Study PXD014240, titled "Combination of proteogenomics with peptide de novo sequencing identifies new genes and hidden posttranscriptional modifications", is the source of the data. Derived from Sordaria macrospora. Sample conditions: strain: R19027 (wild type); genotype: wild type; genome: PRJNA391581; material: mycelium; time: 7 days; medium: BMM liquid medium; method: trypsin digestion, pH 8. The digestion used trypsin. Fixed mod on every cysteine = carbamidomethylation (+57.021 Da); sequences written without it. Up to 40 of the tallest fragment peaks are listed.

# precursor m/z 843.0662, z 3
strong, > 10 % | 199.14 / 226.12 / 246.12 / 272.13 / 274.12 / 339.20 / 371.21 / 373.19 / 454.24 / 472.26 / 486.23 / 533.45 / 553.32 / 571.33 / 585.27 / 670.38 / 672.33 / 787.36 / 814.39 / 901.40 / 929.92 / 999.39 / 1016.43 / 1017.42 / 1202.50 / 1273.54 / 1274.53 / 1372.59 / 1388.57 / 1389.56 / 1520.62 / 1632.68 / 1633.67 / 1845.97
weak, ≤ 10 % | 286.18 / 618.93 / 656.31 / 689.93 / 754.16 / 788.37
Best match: VVSWVVPQLMDAWDNDSVDVD[Dehydrated]R (prob. 85%)
PTMs: dehydration on D21 | Calculated monoisotopic mass: 2526.1849 Da | Explained intensity: 86% | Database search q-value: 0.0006 | Organism: Sordaria macrospora | Neutral mass: 2526.177 Da | Residues the ladder does not order: P7-Q8, L9-M10, S17-V18, D21-R22
Ion assignments: y2 = 272.13 | y3 = 371.21 | y4 = 486.23 | y6 = 672.33 | y7 = 787.36 | y8 = 901.40 | y9 = 1016.43 | y10 = 1202.50 | y11 = 1273.54 | y12 = 1388.57 | y14 = 1632.68 | b2 = 199.14 | b3 = 286.18 | b4 = 472.26 | b5 = 571.33 | b6 = 670.38 | y9-NH3 = 999.39 | b4-H2O = 454.24 | b5-H2O = 553.32 | int(PQ) = 226.12 | int(SW-CO) = 246.12 | int(SW) = 274.12 | int(PQL) = 339.20 | int(VSW) = 373.19 | int(PQLMD) = 585.27 | int(PQLMDA) = 656.31 | y12 13C = 1389.56 | y14 13C = 1633.67